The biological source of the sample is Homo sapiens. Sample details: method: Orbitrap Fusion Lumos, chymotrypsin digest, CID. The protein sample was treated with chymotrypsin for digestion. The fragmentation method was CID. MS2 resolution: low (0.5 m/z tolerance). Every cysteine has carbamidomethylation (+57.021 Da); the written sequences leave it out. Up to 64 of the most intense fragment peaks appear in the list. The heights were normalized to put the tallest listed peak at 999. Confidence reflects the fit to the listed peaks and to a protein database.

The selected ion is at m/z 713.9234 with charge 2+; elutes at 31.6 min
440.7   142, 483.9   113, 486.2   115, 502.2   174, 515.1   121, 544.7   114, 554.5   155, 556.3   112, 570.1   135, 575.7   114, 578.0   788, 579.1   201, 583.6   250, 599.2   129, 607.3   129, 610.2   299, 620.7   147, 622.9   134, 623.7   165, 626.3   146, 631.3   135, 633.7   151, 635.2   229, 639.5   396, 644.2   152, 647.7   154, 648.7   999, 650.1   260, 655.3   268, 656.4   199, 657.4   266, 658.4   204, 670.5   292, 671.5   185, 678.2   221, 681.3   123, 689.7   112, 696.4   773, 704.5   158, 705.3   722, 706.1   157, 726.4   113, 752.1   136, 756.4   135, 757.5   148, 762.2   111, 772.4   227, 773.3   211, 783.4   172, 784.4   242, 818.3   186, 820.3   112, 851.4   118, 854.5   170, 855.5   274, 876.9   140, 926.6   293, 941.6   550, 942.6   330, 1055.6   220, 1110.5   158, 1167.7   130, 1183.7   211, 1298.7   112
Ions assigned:
b4+ 486.2
b12++ 648.7
y12++ 650.1
y6+ 657.4
parent-H2O++ 705.3
y7+ 756.4
b8+ 926.6
y9+ 941.6
y9+ iso1 942.6
y11+ 1183.7
y12+ 1298.7
Proposed sequence: KDEIGKVRVNGVL (0.99)
Modified residues: none
Calculated monoisotopic mass: 1425.8304 Da
Explained intensity: 28%
Bonds covered: 7 of 12
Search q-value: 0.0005
From protein: IgGFc-binding protein (FCGBP, Q9Y6R7)
Neutral mass: 1425.832 Da
Specificity: one end was not made by the enzyme
Order taken from the database: E3-I4, G5-K6, V9-V12